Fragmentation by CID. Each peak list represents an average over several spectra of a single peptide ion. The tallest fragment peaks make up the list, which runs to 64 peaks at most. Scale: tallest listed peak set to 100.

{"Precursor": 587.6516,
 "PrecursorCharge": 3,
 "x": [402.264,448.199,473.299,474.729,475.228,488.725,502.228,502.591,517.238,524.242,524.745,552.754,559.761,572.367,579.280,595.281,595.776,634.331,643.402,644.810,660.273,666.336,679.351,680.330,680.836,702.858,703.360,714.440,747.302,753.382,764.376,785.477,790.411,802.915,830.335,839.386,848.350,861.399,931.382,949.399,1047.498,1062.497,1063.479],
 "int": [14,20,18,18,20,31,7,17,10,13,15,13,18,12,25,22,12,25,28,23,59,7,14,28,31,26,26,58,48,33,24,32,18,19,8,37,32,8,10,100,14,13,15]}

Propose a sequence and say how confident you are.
{"GVVTHSSGNHAAAVALAAK": "99%"}

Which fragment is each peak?
| m/z | ion |
|---|---|
| 714.440 | y8+ |
| 839.386 | b9+ |
| 753.382 | y16++ |
| 785.477 | y9+ |
| 488.725 | b10++ |
| 680.836 | b15++ 13C |
| 643.402 | y7+ |
| 680.330 | b15++ |
| 703.360 | y15++ 13C |
| 702.858 | y15++ |
| 634.331 | y14++ |
| 644.810 | b14++ |
| 595.281 | b13++ |
| 802.915 | y17++ |
| 559.761 | b12++ |
| 473.299 | y5+ |
| 502.591 | y16+++ |
| 524.745 | b11++ 13C |
| 402.264 | y4+ |
| 524.242 | b11++ |
| 595.776 | b13++ 13C |
| 572.367 | y6+ |